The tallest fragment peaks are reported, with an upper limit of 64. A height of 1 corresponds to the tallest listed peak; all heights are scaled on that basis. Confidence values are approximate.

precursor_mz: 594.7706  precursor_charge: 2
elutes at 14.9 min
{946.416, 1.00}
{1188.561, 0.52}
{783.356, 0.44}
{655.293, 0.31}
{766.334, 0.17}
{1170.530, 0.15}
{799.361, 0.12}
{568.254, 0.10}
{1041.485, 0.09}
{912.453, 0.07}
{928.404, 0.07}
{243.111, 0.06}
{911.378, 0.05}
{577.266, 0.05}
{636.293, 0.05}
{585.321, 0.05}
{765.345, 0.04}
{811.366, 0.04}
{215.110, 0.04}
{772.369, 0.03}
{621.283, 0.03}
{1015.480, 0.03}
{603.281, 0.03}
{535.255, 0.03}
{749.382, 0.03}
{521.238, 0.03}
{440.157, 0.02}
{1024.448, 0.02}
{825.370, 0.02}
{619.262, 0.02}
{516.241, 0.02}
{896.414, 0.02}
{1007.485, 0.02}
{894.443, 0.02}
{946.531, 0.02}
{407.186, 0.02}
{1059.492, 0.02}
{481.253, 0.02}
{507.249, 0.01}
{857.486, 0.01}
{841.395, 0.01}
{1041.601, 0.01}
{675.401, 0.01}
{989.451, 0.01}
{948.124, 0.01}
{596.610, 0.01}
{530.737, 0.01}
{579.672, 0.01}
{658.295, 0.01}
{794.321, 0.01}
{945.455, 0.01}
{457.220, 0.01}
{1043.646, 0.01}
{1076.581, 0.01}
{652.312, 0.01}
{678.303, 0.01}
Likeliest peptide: (ac)-SLYQSKYEE 80%
Neutral mass: 1187.527 Da
Annotated peaks: 516.241 is b4-H2O+; 521.238 is b8++; 568.254 is y4+; 603.281 is b5-H2O+; 621.283 is b5+; 655.293 is y5+; 749.382 is b6+; 765.345 is y6-H2O+; 766.334 is y6-NH3+; 783.356 is y6+; 894.443 is b7-H2O+; 912.453 is b7+; 928.404 is y7-H2O+; 946.416 is y7+; 1024.448 is b8-NH3+; 1041.485 is b8+; 1059.492 is y8+

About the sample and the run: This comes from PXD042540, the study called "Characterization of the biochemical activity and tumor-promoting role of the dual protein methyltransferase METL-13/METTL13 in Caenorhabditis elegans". Species: Caenorhabditis elegans. Protease used: Glu-C.